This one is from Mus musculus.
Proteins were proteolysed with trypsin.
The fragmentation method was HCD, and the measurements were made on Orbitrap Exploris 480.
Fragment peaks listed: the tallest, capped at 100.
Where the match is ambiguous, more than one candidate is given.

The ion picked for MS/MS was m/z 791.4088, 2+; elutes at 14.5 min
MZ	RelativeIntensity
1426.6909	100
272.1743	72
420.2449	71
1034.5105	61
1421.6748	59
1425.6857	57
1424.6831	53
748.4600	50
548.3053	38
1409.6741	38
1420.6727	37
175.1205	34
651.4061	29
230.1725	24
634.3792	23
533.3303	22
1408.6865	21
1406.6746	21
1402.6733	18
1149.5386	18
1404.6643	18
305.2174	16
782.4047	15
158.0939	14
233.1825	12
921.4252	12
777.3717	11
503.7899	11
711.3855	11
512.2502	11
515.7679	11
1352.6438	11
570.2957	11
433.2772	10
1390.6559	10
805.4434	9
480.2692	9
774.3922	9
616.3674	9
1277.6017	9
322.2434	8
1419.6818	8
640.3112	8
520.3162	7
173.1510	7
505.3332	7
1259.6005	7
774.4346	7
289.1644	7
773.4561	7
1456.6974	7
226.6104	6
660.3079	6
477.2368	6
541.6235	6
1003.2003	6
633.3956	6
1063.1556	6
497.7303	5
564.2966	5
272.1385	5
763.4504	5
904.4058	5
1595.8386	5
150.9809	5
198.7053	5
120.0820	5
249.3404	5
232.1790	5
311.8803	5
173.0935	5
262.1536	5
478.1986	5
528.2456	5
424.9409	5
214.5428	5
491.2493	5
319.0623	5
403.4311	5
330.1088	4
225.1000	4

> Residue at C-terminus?
R (arginine).

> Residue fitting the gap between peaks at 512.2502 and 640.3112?
Observed 128.0610, residue mass 128.0586, matched to glutamine (Q).

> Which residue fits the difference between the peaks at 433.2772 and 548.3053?
A gap of 115.0281 fits aspartate (D), residue mass 115.0269.

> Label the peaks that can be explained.
158.0939: y1-NH3; 175.1205: y1; 262.1536: y2; 305.2174: cleaved tag; 433.2772: b1; 512.2502: y4; 548.3053: b2; 570.2957: b8-H2O 2+; 633.3956: a3; 640.3112: y5; 777.3717: y6; 782.4047: precursor-H2O 2+; 805.4434: b5; 904.4058: y8-NH3; 921.4252: y8; 1034.5105: y9; 1149.5386: y10; 1390.6559: b10-NH3

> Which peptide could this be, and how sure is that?
[+304.2071]-QDIGSHQSYSR, 0.99